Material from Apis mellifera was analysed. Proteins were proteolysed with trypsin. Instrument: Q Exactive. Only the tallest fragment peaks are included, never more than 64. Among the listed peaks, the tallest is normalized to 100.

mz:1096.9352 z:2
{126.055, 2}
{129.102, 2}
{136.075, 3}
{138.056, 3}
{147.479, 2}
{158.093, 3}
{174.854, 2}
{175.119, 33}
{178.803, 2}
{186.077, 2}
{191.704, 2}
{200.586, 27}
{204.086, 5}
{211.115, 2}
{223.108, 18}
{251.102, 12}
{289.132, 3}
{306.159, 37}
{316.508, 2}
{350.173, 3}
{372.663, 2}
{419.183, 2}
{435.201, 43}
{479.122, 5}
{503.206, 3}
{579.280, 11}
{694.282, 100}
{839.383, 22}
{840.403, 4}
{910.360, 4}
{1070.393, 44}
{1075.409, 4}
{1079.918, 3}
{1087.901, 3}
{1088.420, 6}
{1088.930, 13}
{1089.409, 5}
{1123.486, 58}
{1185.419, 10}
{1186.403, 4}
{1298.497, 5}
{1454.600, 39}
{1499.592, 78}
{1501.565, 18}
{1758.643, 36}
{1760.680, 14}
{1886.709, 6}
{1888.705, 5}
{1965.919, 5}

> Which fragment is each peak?
175.119 is y1, 306.159 is y2, 435.201 is y3, 694.282 is y6, 910.360 is y8, 1070.393 is y9, 1185.419 is y10, 1298.497 is y11, 1454.600 is y12, 251.102 is b2, 350.173 is b3, 1123.486 is b9, 1499.592 is b12, 1758.643 is b15, 158.093 is y1-17, 289.132 is y2-17, 223.108 is a2, 1088.420 is precursor-17^2, 136.075 is immonium Y, 1088.930 is precursor-17^2 M+1

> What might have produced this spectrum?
{"SYVC(cam)NDRLDC(cam)TDGSDEMR": 0.99}

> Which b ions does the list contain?
b2, b3, b9, b12 and b15.

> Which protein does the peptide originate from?
Basement membrane-specific heparan sulfate proteoglycan core protein isoform X32 (LOC409722, A0A7M7MMJ1), residues 960 to 977.

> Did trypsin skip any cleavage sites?
Missed sites: 1, after R7.

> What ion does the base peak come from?
m/z 694.282 = y6; the last 6 residues (GSDEMR), charge 1+.